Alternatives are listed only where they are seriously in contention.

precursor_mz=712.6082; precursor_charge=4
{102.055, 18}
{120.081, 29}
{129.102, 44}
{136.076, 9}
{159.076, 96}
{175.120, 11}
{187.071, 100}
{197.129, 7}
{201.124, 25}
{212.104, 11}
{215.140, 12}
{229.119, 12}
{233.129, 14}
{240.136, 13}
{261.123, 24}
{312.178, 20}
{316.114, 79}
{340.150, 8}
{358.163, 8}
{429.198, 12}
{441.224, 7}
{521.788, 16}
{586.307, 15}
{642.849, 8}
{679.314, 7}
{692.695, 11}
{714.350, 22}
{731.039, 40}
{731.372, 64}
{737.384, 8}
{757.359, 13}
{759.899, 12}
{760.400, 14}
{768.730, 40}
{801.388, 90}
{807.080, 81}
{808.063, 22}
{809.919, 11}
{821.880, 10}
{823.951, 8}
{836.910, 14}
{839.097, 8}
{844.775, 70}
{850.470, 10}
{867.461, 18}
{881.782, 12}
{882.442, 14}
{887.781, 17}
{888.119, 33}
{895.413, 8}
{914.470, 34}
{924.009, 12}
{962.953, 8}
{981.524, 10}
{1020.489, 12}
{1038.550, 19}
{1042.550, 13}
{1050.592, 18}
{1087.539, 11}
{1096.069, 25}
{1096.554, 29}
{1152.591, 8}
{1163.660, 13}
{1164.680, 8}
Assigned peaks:
175.12  y1
312.18  y2
441.22  y3
714.35  y6
801.39  y7
914.47  y8
1042.55  y9
521.79  y9++
586.31  y10++
642.85  y11++
759.90  y13++
823.95  y14++
867.46  y15++
924.01  y16++
981.52  y17++
1038.55  y18++
692.70  y18+++
1096.07  y19++
731.04  y19+++
1152.59  y20++
768.73  y20+++
807.08  y21+++
844.78  y22+++
887.78  y23+++
187.07  b2
316.11  b3
429.20  b4
1087.54  y19-NH3++
159.08  a2
201.12  internal LS
229.12  internal LD
340.15  internal ELD-H2O
358.16  internal ELD
102.06  E immonium
120.08  F immonium
731.37  y19+++ 13C
760.40  y13++ 13C
888.12  y23+++ 13C
Suggested sequence: DAELDIDNDLSKSFIEKISSSVEHR
Estimated confidence: near certain, 99%
Mass error: +3.6 ppm
Intensity explained: 76%
Cleavages seen: 20 of 24
Organism: Cellulophaga lytica
Precursor neutral mass: 2846.404 Da
Order not fixed by the main ion series: D1-A2, S13-F14, S20-V22

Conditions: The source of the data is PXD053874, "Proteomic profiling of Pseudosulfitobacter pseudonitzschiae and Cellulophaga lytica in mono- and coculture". Organisms in this study: Cellulophaga lytica and Pseudosulfitobacter pseudonitzschiae. Protease used: trypsin. Tandem mass spectra were obtained on Orbitrap Exploris 480 by means of HCD fragmentation.